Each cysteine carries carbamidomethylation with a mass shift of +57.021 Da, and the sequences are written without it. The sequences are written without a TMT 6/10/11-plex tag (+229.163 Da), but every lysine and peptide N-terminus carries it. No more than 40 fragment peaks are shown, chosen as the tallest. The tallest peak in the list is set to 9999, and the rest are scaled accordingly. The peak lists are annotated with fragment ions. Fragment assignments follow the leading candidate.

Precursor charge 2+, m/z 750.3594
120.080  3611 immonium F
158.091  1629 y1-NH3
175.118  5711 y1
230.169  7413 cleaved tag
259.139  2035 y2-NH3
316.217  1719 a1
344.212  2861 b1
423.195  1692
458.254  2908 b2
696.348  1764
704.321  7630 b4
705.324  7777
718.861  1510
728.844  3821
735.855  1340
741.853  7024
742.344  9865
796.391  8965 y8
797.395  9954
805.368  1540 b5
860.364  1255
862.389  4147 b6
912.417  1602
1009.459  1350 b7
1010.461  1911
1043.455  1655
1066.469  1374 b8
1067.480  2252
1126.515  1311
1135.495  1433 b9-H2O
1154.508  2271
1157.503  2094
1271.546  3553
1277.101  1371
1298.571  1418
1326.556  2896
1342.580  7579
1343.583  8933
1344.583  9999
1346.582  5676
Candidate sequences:
1) NNMDTGFGSATR	0.99
Modified residues: only the fixed ones
Share of listed intensity explained: 35%
Backbone bonds with an ion: 8 of 11
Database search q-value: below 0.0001

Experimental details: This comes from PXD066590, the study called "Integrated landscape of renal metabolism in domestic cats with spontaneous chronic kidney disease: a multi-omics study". The biological source of the sample is Felis catus. Sample conditions: material: kidney cortex. enzyme=trypsin. The instrument used was Orbitrap Fusion Lumos.